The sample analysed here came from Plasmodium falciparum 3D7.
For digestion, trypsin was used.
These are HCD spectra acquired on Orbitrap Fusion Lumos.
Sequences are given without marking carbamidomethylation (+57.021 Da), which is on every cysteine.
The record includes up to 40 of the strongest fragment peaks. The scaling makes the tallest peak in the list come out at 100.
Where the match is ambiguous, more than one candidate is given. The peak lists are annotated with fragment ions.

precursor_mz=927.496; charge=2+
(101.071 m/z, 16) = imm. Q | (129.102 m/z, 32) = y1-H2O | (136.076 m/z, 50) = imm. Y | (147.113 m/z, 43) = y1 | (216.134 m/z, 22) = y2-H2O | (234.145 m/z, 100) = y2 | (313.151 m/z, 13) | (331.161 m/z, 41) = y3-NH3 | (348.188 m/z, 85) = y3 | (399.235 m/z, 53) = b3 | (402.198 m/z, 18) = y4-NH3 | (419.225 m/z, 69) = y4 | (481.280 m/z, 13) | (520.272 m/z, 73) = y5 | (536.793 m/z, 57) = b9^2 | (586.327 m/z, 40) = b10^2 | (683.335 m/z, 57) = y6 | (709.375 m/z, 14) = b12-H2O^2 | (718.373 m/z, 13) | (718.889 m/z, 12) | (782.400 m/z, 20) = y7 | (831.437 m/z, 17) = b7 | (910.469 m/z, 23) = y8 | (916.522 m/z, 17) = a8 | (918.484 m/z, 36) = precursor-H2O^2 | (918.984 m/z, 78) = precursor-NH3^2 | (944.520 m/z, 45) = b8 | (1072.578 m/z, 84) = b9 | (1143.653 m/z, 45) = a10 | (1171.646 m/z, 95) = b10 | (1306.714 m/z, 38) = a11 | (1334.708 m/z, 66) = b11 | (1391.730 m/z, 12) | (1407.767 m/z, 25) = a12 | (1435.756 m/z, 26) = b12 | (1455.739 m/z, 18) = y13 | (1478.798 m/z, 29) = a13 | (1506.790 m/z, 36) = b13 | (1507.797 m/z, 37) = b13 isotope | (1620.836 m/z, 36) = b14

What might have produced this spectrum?
LERPFTSIQVYTANSK
Conf.: high

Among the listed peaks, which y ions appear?
y1, y2, y3, y4, y5, y6, y7, y8 and y13.